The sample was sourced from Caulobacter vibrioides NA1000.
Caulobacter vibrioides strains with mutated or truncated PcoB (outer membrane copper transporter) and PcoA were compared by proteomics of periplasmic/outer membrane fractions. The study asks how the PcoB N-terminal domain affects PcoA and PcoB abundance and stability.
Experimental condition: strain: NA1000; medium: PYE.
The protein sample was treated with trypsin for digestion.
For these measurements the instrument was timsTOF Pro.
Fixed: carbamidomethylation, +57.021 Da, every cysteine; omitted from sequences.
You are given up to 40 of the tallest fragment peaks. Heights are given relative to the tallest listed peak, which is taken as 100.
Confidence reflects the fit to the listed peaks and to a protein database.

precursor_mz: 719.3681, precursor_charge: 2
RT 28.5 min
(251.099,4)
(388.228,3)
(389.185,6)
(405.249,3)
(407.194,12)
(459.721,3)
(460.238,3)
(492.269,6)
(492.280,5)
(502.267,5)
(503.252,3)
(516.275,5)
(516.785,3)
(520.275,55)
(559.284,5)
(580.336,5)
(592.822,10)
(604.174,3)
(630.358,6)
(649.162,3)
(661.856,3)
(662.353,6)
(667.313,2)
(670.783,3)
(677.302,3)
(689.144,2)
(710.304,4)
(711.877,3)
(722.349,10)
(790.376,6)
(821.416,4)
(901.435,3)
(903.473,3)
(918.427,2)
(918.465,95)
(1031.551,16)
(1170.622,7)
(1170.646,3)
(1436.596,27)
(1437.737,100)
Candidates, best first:
* DYKIPVYPESAR, almost certain
Chemical formula: C66H100N16O20
Calculated mass: 1436.7300 Da
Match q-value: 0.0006
Fragment assignments: 559.284 (y5), 722.349 (y6), 821.416 (y7), 918.465 (y8), 1031.551 (y9), 516.275 (y9^2), 580.336 (y10^2), 661.856 (y11^2), 407.194 (b3), 520.275 (b4), 901.435 (y8-NH3), 389.185 (b3-H2O), 502.267 (b4-H2O), 503.252 (b4-NH3), 251.099 (a2), 492.280 (a4), 1437.737 (precursor), 405.249 (internal YKI)